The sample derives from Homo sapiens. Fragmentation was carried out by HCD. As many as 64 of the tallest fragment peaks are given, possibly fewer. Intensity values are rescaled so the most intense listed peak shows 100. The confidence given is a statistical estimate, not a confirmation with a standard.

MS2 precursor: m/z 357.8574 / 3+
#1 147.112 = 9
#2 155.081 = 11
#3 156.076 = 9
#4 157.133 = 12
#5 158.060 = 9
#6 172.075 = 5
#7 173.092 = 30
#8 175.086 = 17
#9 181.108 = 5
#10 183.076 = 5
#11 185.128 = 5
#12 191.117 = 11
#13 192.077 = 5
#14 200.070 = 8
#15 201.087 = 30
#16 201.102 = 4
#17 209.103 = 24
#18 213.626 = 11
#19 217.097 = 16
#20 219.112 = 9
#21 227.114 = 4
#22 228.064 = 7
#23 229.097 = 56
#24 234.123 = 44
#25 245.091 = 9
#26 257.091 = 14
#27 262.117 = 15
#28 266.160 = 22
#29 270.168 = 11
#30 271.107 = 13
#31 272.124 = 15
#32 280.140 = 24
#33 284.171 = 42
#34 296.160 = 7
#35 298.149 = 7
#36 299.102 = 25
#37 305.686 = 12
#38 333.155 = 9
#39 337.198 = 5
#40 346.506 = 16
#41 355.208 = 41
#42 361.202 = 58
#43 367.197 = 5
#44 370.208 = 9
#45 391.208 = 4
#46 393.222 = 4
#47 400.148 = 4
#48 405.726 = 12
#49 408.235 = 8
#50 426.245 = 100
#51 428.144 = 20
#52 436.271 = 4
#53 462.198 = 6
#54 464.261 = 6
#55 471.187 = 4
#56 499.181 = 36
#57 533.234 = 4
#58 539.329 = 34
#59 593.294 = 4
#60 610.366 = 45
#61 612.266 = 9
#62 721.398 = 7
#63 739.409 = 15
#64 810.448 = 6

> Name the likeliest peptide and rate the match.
{"NFAEALAAHK": 0.99}

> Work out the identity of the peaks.
147.112 [y1]; 284.171 [y2]; 355.208 [y3]; 426.245 [y4]; 213.626 [y4++]; 539.329 [y5]; 270.168 [y5++]; 610.366 [y6]; 305.686 [y6++]; 739.409 [y7]; 370.208 [y7++]; 810.448 [y8]; 405.726 [y8++]; 262.117 [b2]; 333.155 [b3]; 462.198 [b4]; 533.234 [b5]; 266.160 [y2-H2O]; 337.198 [y3-H2O]; 408.235 [y4-H2O]; 721.398 [y7-H2O]; 361.202 [y7-H2O++]; 245.091 [b2-NH3]; 234.123 [a2]; 157.133 [int. AL-CO]; 173.092 [int. AE-CO]; 181.108 [int. AH-CO]; 183.076 [int. AE-H2O]; 185.128 [int. AL]; 191.117 [int. FA-CO]; 201.087 [int. AE]; 209.103 [int. AH]; 219.112 [int. FA]; 272.124 [int. AEA]; 280.140 [int. AAH]; 393.222 [int. LAAH]

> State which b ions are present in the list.
b2, b3, b4 and b5.